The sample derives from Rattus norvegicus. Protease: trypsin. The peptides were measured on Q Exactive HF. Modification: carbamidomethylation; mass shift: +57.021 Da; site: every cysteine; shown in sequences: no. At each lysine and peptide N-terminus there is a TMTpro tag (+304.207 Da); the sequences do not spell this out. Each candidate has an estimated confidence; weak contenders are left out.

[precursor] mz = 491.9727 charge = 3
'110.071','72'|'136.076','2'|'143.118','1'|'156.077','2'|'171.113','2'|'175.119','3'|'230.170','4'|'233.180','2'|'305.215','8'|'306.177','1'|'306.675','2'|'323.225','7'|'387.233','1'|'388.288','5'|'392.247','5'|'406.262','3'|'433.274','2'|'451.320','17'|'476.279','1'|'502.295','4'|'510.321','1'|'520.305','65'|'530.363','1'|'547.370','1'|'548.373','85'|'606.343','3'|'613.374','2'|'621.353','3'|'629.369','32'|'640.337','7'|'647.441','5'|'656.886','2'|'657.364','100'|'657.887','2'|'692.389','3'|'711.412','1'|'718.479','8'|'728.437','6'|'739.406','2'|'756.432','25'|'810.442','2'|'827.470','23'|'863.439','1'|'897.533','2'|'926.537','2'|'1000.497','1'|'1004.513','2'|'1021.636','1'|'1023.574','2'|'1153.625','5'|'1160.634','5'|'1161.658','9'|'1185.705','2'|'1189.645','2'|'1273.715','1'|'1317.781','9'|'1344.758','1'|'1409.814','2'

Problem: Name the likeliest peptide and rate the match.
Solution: TNHVAVPK 99%

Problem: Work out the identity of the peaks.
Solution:
657.364: b3
548.373: y2
110.071: immonium H
520.305: b2
629.369: a3
756.432: b4
827.470: b5
451.320: y1
718.479: y4
305.215: intact tag
640.337: b3-NH3
728.437: a4
647.441: y3
502.295: b2-H2O
406.262: b1
810.442: b5-NH3
739.406: b4-NH3
926.537: b6
171.113: int(VA)
143.118: int(VA-CO)
530.363: y2-H2O

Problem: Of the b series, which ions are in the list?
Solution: b1, b2, b3, b4, b5 and b6.

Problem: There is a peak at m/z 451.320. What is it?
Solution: You are looking at y1 at m/z 451.320, which corresponds to the last residue (K), charge 1+.

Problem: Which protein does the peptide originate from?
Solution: Interleukin-6 receptor subunit beta (Il6st, P40190), residues 69 to 76.